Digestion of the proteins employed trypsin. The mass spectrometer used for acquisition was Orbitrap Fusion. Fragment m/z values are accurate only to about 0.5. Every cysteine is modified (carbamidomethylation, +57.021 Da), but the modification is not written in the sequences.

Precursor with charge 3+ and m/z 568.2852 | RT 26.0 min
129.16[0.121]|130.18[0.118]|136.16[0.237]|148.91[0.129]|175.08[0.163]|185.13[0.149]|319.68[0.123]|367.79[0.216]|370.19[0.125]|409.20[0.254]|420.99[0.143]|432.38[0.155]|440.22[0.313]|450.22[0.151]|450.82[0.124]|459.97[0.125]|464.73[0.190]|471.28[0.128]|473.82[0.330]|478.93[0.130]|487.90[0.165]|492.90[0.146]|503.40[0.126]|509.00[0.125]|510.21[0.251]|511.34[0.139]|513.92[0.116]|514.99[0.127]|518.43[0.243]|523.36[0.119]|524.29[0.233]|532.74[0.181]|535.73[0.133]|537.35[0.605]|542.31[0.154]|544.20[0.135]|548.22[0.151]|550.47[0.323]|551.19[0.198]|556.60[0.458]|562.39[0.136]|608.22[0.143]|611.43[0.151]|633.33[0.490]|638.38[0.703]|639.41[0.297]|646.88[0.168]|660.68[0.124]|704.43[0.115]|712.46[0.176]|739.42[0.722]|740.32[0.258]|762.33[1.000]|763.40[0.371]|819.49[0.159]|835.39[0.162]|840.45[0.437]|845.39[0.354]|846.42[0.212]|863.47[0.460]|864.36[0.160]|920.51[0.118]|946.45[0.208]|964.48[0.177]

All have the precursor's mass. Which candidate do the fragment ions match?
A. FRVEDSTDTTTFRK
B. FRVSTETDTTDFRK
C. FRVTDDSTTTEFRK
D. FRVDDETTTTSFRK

Candidate D: FRVDDETTTTSFRK. Count the b and y ions that match: 6 for A, 2 for B, 4 for C and 16 for D.

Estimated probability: 99%
Assignments:
129.16  y1-H2O+
319.68  y5++
370.19  y6++
420.99  y7++
432.38  b7++ or y3-H2O+
450.22  y3+
471.28  y8++
473.82  b8-H2O++
518.43  b4+
524.29  b9-H2O++
535.73  y9++
537.35  y4+
562.39  prec-H2O+++
633.33  b5+
638.38  y5+
639.41  y5+ isotope
739.42  y6+
740.32  y6+ isotope
762.33  b6+
763.40  b6+ isotope
840.45  y7+
845.39  b7-H2O+
846.42  b7-H2O+ isotope
863.47  b7+
864.36  b7+ isotope
946.45  b8-H2O+
964.48  b8+